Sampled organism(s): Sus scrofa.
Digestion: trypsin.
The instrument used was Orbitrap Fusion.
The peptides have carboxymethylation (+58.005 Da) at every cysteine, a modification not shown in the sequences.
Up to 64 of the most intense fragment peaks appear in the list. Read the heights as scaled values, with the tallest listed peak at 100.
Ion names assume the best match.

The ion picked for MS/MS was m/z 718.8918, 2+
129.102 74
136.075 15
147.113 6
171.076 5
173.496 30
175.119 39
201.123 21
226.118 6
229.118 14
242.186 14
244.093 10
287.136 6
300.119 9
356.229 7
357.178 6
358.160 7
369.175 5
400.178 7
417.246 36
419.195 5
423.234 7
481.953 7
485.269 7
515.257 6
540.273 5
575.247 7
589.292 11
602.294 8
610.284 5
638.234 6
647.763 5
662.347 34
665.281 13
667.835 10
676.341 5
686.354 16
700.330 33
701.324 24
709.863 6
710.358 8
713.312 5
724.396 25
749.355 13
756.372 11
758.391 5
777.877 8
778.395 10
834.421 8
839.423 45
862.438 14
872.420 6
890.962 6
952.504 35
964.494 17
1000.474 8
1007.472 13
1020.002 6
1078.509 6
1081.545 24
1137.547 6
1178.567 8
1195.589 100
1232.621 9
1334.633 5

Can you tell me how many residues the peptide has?
A total of 12 residues.

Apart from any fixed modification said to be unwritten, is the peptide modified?
No, none.

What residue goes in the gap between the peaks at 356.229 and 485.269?
The gap equals 129.040 and corresponds to glutamate (E), which has a residue mass of 129.043.

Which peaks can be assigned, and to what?
* 175.12 = y1 +R
* 423.23 = y3 +TF
* 724.40 = y6 +STL
* 839.42 = y7 +D
* 952.50 = y8 +I
* 1081.55 = y9 +E
* 1195.59 = y10 +N
* 662.35 = y11++ +K
* 242.19 = b2 +IK
* 356.23 = b3 +N
* 485.27 = b4 +E
* 1178.57 = y10-NH3
* 589.29 = y10-H2O++
* 357.18 = int. NEI
* 358.16 = int. EID

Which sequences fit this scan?
IKNEIDSTLTFR (firm, 99%)

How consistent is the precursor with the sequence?
The error is +1.4 ppm, given a calculated m/z of 718.8908.